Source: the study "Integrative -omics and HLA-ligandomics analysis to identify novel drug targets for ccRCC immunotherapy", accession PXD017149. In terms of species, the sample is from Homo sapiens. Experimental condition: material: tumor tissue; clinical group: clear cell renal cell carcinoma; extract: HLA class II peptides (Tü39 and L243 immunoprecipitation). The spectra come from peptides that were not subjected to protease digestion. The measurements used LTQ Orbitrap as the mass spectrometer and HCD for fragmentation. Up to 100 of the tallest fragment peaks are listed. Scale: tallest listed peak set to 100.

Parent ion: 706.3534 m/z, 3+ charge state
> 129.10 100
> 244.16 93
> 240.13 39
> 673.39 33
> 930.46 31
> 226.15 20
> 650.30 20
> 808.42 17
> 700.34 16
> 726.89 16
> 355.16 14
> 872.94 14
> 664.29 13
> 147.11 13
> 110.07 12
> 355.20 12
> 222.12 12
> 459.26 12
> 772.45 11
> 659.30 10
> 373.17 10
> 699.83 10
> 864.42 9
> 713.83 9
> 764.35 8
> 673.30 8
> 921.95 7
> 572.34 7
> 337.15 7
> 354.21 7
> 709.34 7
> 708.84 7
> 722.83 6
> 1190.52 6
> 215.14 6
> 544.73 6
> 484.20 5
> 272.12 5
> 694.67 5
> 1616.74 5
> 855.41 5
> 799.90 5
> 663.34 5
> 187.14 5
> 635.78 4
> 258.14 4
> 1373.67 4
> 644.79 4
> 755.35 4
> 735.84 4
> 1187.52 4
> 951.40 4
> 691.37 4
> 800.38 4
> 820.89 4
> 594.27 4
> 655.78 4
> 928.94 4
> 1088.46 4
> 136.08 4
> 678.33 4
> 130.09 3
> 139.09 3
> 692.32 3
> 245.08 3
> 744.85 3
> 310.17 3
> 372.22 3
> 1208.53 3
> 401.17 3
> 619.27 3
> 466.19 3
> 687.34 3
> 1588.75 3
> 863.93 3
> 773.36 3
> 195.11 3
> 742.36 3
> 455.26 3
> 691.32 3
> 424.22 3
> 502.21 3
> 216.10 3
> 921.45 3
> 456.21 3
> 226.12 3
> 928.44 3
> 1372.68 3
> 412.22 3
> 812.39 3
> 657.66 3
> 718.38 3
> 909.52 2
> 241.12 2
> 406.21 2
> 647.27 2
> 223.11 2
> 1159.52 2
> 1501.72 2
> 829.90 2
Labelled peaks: 147.11 y1 | 244.16 y2 | 372.22 y3 | 459.26 y4 | 572.34 y5 | 673.39 y6 | 772.45 y7 | 909.52 y8 | 455.26 y8++ | 691.37 y12++ | 726.89 y13++ | 808.42 y14++ | 872.94 y15++ | 930.46 y16++ | 663.34 y17+++ | 258.14 b2 | 373.17 b3 | 502.21 b4 | 1208.53 b10 | 673.30 b11++ | 722.83 b12++ | 773.36 b13++ | 829.90 b14++ | 129.10 y1-H2O | 130.09 y1-NH3 | 226.15 y2-H2O | 354.21 y3-H2O | 355.20 y3-NH3 | 718.38 y13-NH3++ | 863.93 y15-H2O++ | 921.45 y16-H2O++ | 921.95 y16-NH3++ | 240.13 b2-H2O | 241.12 b2-NH3 | 355.16 b3-H2O | 484.20 b4-H2O | 647.27 b5-H2O | 1190.52 b10-H2O | 664.29 b11-H2O++ | 713.83 b12-H2O++ | 764.35 b13-H2O++ | 820.89 b14-H2O++ | 928.44 b16-H2O++ | 928.94 b16-NH3++ | 700.34 p-H2O+++ | 187.14 TL-CO internal | 215.14 TL internal | 216.10 SQ internal | 226.12 QP internal | 245.08 DE internal | 110.07 H immonium | 136.08 Y immonium
Sequence: EKDEYACRVNHVTLSQPK (99%)
Mods: none; Molecular formula: C90H145N27O30S; Precursor mass error: +0.6 ppm; Protein's organism: Homo sapiens; Residues the ladder does not order: C7-N10